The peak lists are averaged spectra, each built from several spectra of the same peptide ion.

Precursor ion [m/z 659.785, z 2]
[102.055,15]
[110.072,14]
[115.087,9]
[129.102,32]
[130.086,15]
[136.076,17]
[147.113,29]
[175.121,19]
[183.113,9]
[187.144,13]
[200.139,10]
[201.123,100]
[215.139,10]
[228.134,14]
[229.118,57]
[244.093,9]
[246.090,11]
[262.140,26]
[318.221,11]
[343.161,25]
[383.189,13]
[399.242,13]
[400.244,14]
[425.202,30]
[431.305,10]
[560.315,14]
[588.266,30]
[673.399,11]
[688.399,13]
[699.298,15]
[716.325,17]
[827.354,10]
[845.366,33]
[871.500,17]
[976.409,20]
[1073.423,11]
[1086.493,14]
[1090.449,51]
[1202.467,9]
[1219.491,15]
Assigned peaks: 147.113 -> y1 +K, 262.140 -> y2 +D, 425.202 -> y3 +Y, 588.266 -> y4 +Y, 716.325 -> y5 +Q, 845.366 -> y6 +E, 976.409 -> y7 +M, 1090.449 -> y8 +N, 1219.491 -> y9 +E, 229.118 -> b2 +VE, 343.161 -> b3 +N, 129.102 -> y1-H2O, 130.086 -> y1-NH3, 699.298 -> y5-NH3, 827.354 -> y6-H2O, 1073.423 -> y8-NH3, 1202.467 -> y9-NH3, 201.123 -> a2, 244.093 -> int EN, 246.090 -> int NM, 102.055 -> immonium E, 136.076 -> immonium Y
Candidates:
1) VENMEQYYDK | confident, 99%
Calculated monoisotopic mass: 1317.5547 Da; Explained intensity: 72%; Organism: Escherichia coli; Residues whose order the peaks leave open: none

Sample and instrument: Biological source: Escherichia coli. The technique used to fragment the peptides was HCD.